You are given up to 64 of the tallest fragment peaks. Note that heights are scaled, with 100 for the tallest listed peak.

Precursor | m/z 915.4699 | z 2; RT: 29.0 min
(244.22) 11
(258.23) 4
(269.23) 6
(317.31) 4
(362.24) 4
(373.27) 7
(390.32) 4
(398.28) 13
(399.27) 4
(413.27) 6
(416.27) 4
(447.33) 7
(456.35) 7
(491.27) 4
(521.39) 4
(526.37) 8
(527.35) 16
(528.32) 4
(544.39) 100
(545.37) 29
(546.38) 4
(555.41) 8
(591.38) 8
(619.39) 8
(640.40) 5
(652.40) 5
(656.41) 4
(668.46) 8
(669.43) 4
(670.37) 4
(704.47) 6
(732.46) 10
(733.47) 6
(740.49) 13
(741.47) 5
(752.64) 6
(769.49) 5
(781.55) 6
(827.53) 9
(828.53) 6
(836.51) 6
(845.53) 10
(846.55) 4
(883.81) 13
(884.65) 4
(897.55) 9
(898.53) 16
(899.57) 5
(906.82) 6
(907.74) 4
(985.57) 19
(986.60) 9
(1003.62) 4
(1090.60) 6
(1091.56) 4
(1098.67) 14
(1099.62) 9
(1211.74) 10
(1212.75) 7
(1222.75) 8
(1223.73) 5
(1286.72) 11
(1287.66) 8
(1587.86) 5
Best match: KEDM(+15.99)VIISASPVPGNEK
Reliability: 99%
Calculated mass: 1828.9241 Da
Matched peaks: {"y3": 390.32, "y4": 447.33, "y5": 544.39, "y7": 740.49, "y9": 898.53, "y10": 985.57, "y11": 1098.67, "y12": 1211.74, "b5": 619.39, "b6": 732.46, "b7": 845.53, "b9": 1003.62, "b10": 1090.60, "b12": 1286.72, "y5-H2O": 526.37, "y5-NH3": 527.35, "a5": 591.38, "a6": 704.47, "y8 or b7-H2O": 827.53, "y5-NH3 isotope": 528.32, "y5 isotope": 545.37, "b6 isotope": 733.47, "y7 isotope": 741.47, "b7 isotope": 846.55, "y9 isotope": 899.57, "b10 isotope": 1091.56, "y11 isotope": 1099.62, "y12 isotope": 1212.75, "b12 isotope": 1287.66}

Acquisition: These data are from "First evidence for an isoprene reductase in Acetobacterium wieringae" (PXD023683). Experimental condition: organism: enrichment culture (Acetobacterium wieringae and Comamonas sp.); material: cells; medium: H2/bicarbonate minimal medium; treatment: isoprene; time: 10 days. Proteolysis: trypsin. Spectra from Orbitrap Fusion Lumos, fragmentation method HCD. Fragment masses are of low resolution, good to about 0.5 m/z.